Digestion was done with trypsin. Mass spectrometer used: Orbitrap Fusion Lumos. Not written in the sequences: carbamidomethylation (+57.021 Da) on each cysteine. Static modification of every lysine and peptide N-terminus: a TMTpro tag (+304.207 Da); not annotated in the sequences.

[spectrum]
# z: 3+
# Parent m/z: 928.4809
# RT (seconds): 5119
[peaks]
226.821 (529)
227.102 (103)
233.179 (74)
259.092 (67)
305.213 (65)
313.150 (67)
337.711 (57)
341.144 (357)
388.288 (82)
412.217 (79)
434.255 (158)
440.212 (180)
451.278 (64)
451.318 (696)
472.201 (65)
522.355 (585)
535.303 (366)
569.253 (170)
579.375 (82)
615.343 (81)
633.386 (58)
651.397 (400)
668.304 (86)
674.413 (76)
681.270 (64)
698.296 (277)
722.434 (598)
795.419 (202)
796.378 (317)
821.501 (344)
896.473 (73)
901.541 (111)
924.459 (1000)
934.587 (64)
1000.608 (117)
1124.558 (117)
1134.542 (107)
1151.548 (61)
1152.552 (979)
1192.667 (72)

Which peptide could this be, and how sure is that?
ETPYEPMPENVEEIVAQ[+0.9840]AK - 99%

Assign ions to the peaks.
227.102	EP internal
259.092	EE internal
305.213	cleaved tag
341.144	PEN internal
434.255	b1
440.212	PENV internal
451.318	y1
472.201	ENVE internal
522.355	y2
535.303	b2
569.253	PENVE internal
633.386	y3-H2O
651.397	y3
668.304	PMPENV internal
698.296	PENVEE internal
722.434	y4
795.419	b4
821.501	y5
924.459	b5
934.587	y6
1124.558	a7
1134.542	b7-H2O
1152.552	b7
1192.667	y8

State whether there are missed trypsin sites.
No site was missed.